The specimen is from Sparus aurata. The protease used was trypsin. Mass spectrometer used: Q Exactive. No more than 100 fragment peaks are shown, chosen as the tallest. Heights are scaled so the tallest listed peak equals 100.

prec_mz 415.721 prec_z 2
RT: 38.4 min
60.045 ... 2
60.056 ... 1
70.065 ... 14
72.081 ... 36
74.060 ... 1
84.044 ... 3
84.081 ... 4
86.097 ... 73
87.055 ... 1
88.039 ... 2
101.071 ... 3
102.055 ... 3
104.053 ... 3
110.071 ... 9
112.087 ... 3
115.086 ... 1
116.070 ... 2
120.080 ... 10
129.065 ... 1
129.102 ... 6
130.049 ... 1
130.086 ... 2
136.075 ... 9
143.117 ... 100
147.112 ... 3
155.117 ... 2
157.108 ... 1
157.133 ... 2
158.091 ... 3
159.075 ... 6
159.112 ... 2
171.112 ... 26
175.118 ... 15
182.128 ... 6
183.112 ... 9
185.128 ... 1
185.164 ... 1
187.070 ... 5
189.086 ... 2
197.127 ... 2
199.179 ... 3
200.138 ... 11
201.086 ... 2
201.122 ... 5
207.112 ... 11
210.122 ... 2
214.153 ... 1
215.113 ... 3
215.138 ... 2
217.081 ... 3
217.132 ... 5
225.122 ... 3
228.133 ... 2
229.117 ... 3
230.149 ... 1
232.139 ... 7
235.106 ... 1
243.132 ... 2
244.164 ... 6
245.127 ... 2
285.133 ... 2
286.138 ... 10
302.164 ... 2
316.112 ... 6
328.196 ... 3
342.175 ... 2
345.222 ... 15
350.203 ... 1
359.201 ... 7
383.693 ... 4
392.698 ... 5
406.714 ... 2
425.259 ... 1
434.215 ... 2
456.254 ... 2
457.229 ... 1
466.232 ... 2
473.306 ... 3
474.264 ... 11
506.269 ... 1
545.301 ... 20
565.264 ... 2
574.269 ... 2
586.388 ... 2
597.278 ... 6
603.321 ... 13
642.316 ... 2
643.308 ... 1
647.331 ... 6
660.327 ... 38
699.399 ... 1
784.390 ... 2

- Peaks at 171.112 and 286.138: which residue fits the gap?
  Here the gap is 115.026, a match for aspartate (D) with its residue mass of 115.027.

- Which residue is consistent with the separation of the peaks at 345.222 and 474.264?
  Between the peaks lies a gap of 129.042, matching glutamate (E), for which the residue mass is 129.043.

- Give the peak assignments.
  y1 +R (175.118) | y2 +G (232.139) | y3 +L (345.222) | y4 +E (474.264) | y5 +A (545.301) | y6 +D (660.327) | b2 +GL (171.112) | b3 +D (286.138) | y1-H2O (157.108) | y1-NH3 (158.091) | y2-NH3 (215.113) | y3-NH3 (328.196) | y4-H2O (456.254) | y6-H2O (642.316) | a2 (143.117) | parent-H2O++ (406.714) | DA-CO internal (159.075) | DA internal (187.070) | AE internal (201.086) | LD-CO internal (201.122) | EL-CO internal (215.138) | EL-H2O internal (225.122) | LD internal (229.117) | EL internal (243.132) | DAE internal (316.112) | imm. E-H2O (84.044) | imm. L/I (86.097) | imm. D (88.039) | imm. E (102.055) | imm. R-NH3 (112.087)

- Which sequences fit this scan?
  GLDAELGR 0.99

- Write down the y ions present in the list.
  y1, y2, y3, y4, y5 and y6.

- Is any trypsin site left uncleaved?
  Zero.